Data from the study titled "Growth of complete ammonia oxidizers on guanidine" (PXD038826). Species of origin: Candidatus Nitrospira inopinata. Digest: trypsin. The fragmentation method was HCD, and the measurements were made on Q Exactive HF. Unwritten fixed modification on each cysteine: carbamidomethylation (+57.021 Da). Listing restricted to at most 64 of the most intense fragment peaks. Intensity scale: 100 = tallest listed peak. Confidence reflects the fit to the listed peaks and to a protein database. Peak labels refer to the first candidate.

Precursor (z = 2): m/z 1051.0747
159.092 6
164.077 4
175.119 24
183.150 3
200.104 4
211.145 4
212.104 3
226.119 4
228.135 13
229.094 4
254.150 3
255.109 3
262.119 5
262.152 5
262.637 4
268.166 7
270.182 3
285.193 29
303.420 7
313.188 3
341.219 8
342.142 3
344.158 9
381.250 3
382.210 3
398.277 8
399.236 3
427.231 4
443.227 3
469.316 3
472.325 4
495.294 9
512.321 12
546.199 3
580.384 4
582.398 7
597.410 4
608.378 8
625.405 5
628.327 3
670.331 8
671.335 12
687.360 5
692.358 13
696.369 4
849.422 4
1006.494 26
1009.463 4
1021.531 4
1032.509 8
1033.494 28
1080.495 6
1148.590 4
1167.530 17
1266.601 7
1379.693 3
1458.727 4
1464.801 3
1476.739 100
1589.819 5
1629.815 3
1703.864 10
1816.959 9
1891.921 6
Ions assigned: 175.119 [y1], 183.150 [internal IP-CO], 211.145 [internal IP], 228.135 [internal IN], 262.152 [y2], 268.166 [b2-NH3], 285.193 [b2], 341.219 [internal INI], 381.250 [b3-NH3], 398.277 [b3], 399.236 [internal K[+43.0058]IN], 495.294 [b4-NH3], 512.321 [b4], 597.410 [a5], 608.378 [b5-NH3], 625.405 [b5], 692.358 [y6], 1009.463 [y9], 1080.495 [y10], 1167.530 [y11], 1266.601 [y12], 1379.693 [y13], 1458.727 [y14-H2O], 1476.739 [y14], 1589.819 [y15], 1703.864 [y16], 1816.959 [y17]
What it could be:
- IK[+43.0058]INIPLVSAAMDTVTESR [low]
- [+43.0058]-IKINIPLVSAAMDTVTESR [very low]
The site of the modification is ambiguous.
Source protein: Inosine-5'-monophosphate dehydrogenase (guaB, A0A0S4KYN7) | Position in protein: 39-57